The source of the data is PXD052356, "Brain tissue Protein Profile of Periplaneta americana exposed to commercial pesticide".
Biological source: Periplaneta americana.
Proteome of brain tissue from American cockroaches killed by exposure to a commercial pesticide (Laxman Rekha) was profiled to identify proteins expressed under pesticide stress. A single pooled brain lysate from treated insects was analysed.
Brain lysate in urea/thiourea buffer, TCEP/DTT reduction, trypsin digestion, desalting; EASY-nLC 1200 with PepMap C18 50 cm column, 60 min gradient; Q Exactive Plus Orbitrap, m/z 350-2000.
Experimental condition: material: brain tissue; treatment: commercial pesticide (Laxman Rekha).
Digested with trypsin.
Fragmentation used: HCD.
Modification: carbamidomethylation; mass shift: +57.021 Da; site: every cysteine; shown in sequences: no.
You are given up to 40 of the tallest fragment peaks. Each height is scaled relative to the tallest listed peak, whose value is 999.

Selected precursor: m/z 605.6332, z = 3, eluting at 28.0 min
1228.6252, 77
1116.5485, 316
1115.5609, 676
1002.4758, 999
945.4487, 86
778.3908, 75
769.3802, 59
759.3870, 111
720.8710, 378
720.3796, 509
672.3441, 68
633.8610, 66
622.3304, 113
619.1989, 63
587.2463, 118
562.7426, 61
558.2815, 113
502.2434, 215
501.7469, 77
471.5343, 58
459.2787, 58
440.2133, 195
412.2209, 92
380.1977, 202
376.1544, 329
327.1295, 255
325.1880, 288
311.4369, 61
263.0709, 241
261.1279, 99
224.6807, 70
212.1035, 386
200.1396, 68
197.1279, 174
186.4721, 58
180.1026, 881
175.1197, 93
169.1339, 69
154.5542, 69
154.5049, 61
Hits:
1) IM(ox)DPNIIGGEHYNVAR (prob. 99%)
Modifications: oxidation on M2 | Elemental formula: C78H123N23O25S | Calculated monoisotopic mass: 1813.8781 Da | Error: -0.2 ppm | Protein's organism: Periplaneta americana | Order not fixed by the main ion series: I1-M2, P4-N5, G9-E10, Y12-A15
Peak labels: 175.1197 y1, 197.1279 b2-CH4SO, 212.1035 int. PN, 261.1279 b2, 263.0709 int. M(ox)D, 325.1880 int. PNI, 327.1295 int. DPN, 376.1544 b3, 380.1977 y6 2+, 440.2133 int. DPNI, 501.7469 y9 2+, 558.2815 y10 2+, 587.2463 b5, 622.3304 y5, 720.3796 y13 2+, 759.3870 y6, 769.3802 y14-NH3 2+, 945.4487 y8, 1002.4758 y9, 1115.5609 y10, 1228.6252 y11